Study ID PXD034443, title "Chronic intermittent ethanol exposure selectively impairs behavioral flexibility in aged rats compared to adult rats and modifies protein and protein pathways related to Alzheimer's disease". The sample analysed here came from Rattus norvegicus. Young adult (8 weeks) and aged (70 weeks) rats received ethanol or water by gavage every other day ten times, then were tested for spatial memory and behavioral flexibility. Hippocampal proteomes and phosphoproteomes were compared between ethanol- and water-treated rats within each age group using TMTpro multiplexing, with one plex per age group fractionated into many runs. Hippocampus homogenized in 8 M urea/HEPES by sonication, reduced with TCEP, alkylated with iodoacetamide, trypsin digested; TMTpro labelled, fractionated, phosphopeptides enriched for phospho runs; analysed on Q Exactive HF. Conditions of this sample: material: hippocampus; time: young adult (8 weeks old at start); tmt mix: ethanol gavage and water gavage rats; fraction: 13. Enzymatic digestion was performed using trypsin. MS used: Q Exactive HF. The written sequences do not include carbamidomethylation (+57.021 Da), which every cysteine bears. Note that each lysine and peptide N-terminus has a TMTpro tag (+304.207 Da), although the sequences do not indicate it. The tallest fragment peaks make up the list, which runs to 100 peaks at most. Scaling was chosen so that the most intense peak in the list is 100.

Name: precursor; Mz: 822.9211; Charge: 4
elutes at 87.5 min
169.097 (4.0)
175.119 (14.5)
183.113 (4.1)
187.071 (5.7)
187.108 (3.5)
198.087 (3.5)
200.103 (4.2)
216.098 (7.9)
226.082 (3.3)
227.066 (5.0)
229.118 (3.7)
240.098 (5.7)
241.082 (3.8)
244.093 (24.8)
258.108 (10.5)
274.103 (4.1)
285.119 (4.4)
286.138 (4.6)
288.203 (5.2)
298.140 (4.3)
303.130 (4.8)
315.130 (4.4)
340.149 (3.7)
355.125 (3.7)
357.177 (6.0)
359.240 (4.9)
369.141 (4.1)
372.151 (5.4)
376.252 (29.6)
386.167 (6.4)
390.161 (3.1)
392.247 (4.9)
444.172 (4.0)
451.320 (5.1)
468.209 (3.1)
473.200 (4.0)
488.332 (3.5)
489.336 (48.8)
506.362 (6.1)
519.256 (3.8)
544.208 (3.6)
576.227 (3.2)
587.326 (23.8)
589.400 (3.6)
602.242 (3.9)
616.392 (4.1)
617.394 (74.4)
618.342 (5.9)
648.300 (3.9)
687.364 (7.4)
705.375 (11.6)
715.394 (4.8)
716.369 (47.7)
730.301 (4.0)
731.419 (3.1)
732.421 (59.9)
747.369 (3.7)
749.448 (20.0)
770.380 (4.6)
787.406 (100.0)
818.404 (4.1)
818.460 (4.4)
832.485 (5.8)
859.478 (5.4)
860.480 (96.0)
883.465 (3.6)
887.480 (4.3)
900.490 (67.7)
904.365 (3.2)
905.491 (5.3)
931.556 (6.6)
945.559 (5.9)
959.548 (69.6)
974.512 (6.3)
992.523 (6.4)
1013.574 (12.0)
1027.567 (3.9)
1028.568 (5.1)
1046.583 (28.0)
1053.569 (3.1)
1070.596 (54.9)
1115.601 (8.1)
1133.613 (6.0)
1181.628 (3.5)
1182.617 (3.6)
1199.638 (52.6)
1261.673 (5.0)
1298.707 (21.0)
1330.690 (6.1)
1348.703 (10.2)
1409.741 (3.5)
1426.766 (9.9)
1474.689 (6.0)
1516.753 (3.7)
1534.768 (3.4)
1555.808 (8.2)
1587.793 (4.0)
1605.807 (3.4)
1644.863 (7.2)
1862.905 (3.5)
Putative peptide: ALQDQVSSQSADAQEQVEGLLAENNALR - 99%
Chemical formula: C130[13C]7H227N39[15N]2O52
Monoisotopic mass: 3287.6554 Da
Error: -0.0 ppm
Bonds covered: 25 of 27
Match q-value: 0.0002
Protein: GRIP1-associated protein 1 (Gripap1, Q9JHZ4)
Taxon: Rattus norvegicus
Precursor neutral mass: 3287.655 Da
Residues whose order the peaks leave open: A11-D12
Peak annotations: internal VS-H2O = 169.097; y1 = 175.119; internal AD = 187.071; internal VS = 187.108; internal SQ-H2O = 198.087; internal AQ = 200.103; internal SQ = 216.098; internal VE = 229.118; internal QE-H2O = 240.098; internal QD = 244.093; internal QE = 258.108; internal SAD = 274.103; internal SSQ-H2O = 285.119; internal VEG = 286.138; y2 = 288.203; internal SSQ = 303.130; internal DAQ = 315.130; internal LQD = 357.177; y3 = 359.240; internal QDQ = 372.151; b1 = 376.252; internal QEQ = 386.167; internal SSQS = 390.161; internal DAQE = 444.172; b2 = 489.336; y5 = 587.326; a3 = 589.400; b3 = 617.394; y13-NH3²⁺ = 705.375; b4-NH3 = 715.394; y6 = 716.369; b4 = 732.421; y7-NH3 = 770.380; y7 = 787.406; a5 = 832.485; b5 = 860.480; y8-NH3 = 883.465; y8 = 900.490; a6 = 931.556; b6 = 959.548; y9 = 1013.574; b7-H2O = 1028.568; b7 = 1046.583; y10-NH3 = 1053.569; y10 = 1070.596; b8-H2O = 1115.601; b8 = 1133.613; y11-H2O = 1181.628; y11-NH3 = 1182.617; y11 = 1199.638; b9 = 1261.673; y12 = 1298.707; b10-H2O = 1330.690; b10 = 1348.703; y13-NH3 = 1409.741; y13 = 1426.766; b12-H2O = 1516.753; b12 = 1534.768; y14 = 1555.808; b13-H2O = 1587.793; b13 = 1605.807; b15 = 1862.905